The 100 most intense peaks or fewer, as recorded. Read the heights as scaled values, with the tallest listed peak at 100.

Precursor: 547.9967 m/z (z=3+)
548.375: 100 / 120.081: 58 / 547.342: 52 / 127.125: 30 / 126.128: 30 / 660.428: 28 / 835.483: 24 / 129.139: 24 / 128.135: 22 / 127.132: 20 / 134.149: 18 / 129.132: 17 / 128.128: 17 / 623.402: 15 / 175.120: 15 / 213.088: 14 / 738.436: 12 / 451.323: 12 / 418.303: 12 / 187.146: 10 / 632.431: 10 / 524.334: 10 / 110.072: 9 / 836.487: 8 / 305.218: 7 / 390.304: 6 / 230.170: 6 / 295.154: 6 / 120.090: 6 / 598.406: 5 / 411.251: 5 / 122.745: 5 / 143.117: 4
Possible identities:
1. [+304.2071]-LEIFPDVLVHR (99%)
Modified residues: a TMTpro tag on the N-terminus
Formula: C71[13C]7H125N17[15N]2O19
Mass error: +6.6 ppm
Explained intensity: 68%
Backbone bonds with an ion: 8 of 10
Residues the ladder does not order: E2-I3, V9-H10
Fragment matches: 120.08 imm. F, 127.13 tag reporter, 126.13 tag reporter, 660.43 b3, 835.48 y7, 129.14 tag reporter, 128.14 tag reporter, 127.13 tag reporter, 134.15 tag reporter, 129.13 tag reporter, 128.13 tag reporter, 623.40 y5, 175.12 y1, 213.09 int. PD, 738.44 y6, 418.30 b1, 632.43 a3, 524.33 y4, 110.07 imm. H, 836.49 y7 isotope, 305.22 cleaved tag, 390.30 a1, 295.15 y2-17, 411.25 y3

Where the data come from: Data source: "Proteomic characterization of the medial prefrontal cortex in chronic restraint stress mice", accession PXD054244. Sampled organism(s): Mus musculus. Experimental condition: material: medial prefrontal cortex. Peptides were generated by digestion with trypsin. Acquisition was done on Orbitrap Fusion Lumos.